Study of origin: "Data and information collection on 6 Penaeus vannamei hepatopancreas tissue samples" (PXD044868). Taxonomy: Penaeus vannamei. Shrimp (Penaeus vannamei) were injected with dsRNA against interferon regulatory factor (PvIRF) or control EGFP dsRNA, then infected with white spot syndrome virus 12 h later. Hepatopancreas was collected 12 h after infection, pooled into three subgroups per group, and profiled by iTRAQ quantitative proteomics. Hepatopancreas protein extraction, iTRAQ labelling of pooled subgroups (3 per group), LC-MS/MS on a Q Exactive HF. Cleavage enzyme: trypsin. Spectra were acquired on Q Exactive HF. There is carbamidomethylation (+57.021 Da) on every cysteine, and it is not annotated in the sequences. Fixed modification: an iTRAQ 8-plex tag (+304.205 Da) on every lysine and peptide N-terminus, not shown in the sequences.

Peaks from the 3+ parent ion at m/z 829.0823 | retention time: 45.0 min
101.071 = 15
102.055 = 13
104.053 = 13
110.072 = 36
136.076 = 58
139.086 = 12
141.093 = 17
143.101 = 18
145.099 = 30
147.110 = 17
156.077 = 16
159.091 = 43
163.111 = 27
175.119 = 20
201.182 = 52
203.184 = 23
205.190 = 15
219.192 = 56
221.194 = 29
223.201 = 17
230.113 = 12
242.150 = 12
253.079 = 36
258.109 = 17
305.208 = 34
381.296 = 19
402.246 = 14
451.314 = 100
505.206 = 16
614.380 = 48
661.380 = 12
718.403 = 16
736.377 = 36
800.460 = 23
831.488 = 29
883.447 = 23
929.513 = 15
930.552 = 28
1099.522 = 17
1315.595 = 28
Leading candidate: SNTEFTDSEIQEWYK (99%)
PTMs: only the fixed ones | Theoretical neutral mass: 2484.2270 Da | Bonds covered: 7 of 14 | Protein match: Putative Ca2+ sensor (C7M84_016142, A0A423SNS5) | Location: 18-32 | Organism: Penaeus vannamei | Order not shown by the fragments: S1-E4, T6-D7, S8-E9, I10-E12
Labelled peaks: imm(Q) 101.071; imm(E) 102.055; imm(Y) 136.076; imm(W) 159.091; y1 451.314; y2 614.380; b4 736.377; y3 800.460; b5 883.447; b7 1099.522; b9 1315.595